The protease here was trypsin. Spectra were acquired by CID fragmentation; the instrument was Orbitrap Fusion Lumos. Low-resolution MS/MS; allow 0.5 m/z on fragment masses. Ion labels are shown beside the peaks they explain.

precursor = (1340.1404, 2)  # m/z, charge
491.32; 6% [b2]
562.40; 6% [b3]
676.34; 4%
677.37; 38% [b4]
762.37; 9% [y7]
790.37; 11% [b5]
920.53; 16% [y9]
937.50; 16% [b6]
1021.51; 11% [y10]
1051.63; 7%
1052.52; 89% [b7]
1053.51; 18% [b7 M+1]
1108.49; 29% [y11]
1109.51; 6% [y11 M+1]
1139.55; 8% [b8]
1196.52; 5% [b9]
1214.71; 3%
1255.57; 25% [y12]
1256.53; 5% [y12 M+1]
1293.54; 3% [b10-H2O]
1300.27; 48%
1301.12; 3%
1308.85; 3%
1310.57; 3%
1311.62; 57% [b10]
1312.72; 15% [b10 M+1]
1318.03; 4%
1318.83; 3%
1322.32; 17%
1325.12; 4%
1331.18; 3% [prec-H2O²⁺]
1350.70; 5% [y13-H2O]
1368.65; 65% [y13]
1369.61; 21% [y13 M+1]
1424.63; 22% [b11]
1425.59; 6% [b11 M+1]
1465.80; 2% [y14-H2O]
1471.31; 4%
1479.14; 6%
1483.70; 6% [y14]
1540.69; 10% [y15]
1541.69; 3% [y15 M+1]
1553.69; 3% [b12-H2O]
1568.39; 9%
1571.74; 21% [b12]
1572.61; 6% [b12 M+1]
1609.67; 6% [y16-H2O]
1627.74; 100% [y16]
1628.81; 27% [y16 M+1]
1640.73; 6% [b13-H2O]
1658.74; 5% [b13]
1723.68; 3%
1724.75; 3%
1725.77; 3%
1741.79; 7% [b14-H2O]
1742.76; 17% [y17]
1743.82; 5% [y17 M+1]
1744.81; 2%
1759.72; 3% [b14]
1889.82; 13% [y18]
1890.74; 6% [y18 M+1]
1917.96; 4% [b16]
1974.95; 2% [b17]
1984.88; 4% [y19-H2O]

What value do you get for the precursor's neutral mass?
Take the m/z, subtract 1.00728, multiply what remains by 2, and you get 2678.266 Da.

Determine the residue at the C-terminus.
Arginine, i.e. R.

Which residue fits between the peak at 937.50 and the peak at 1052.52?
The spacing of 115.02 matches aspartate (D), whose residue mass is 115.03.

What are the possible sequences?
[TMTpro]-GEADLFDSGDIFSTGTGSQSVER (secure, 99%)

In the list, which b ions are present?
b2, b3, b4, b5, b6, b7, b8, b9, b10, b11, b12, b13, b14, b16 and b17.

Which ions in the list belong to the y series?
y7, y9, y10, y11, y12, y13, y14, y15, y16, y17 and y18.

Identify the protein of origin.
WASH complex subunit 2A (WASHC2A, Q641Q2), residues 1125 to 1147 (other genes whose proteins hold it: 1).